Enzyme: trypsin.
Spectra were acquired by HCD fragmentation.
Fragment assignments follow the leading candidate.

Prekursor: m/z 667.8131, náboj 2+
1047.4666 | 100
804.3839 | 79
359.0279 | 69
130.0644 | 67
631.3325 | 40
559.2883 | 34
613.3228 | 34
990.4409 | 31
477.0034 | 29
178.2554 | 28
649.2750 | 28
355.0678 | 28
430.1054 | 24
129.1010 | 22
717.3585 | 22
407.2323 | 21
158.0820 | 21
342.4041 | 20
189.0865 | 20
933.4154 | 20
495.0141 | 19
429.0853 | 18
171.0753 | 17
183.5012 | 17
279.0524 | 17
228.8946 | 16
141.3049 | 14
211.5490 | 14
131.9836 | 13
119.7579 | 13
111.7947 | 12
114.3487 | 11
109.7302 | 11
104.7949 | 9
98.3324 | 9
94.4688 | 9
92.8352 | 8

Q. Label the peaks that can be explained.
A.
y5	559.2883
y7 +GT	717.3585
y8 +S	804.3839
y9 +E	933.4154
y10 +G	990.4409
y11 +G	1047.4666
b2 +ST	189.0865
b2-H2O	171.0753

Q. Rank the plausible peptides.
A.
#1 STVGGESGTPDTAR, confident

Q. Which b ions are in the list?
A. b2.